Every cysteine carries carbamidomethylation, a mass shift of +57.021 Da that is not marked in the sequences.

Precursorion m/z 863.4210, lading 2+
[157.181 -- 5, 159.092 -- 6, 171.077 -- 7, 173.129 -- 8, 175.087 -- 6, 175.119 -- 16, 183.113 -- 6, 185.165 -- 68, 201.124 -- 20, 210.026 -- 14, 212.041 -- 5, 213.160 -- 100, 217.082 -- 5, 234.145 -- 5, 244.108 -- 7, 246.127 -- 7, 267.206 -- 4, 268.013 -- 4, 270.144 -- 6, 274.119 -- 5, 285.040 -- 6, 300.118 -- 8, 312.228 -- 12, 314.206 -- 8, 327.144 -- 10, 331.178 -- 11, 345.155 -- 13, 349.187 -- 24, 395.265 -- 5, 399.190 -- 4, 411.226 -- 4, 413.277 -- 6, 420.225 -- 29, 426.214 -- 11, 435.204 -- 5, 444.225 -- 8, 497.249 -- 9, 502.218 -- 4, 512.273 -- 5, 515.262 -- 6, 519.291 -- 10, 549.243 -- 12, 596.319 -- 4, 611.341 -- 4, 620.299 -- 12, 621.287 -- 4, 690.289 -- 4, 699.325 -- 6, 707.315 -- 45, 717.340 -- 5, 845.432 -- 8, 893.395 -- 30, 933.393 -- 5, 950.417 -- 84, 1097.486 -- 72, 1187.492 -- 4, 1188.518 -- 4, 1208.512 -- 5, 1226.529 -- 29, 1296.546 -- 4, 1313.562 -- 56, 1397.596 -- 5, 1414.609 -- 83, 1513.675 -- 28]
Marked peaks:
175.119: y_1+ +R
435.204: y_3+ +ME
549.243: y_4+ +N
707.315: y_6+ +SA
893.395: y_7+ +W
950.417: y_8+ +G
1097.486: y_9+ +F
1226.529: y_10+ +E
1313.562: y_11+ +S
1414.609: y_12+ +T
1513.675: y_13+ +V
213.160: b_2+ +VL
312.228: b_3+ +V
413.277: b_4+ +T
690.289: y_6-NH3+
933.393: y_8-NH3+
1208.512: y_10-H2O+
395.265: b_4-H2O+
611.341: b_6-H2O+
185.165: a_2+
173.129: internal VT-CO
183.113: internal VT-H2O
201.124: internal VT
217.082: internal SE
244.108: internal GW
246.127: internal WS-CO
274.119: internal WS
314.206: internal LVT
327.144: internal WSA-H2O
345.155: internal WSA
159.092: immonium W
Top candidate: VLVTSEFGWSANMER
How sure: secure
Theoretical neutral mass: 1724.8192 Da; Explained intensity: 76%; Precursor neutral mass: 1724.827 Da; Order not fixed by the main ion series: V1-L2, S10-A11, M13-E14

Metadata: Sample conditions: organism: Plasmodium falciparum; strain: NF54; extract: streptavidin pull-down of biotinylated proteins; method: nanoLC-MS/MS Orbitrap Exploris 480 DDA positive mode. For digestion, trypsin was used. Fragmentation was carried out by HCD.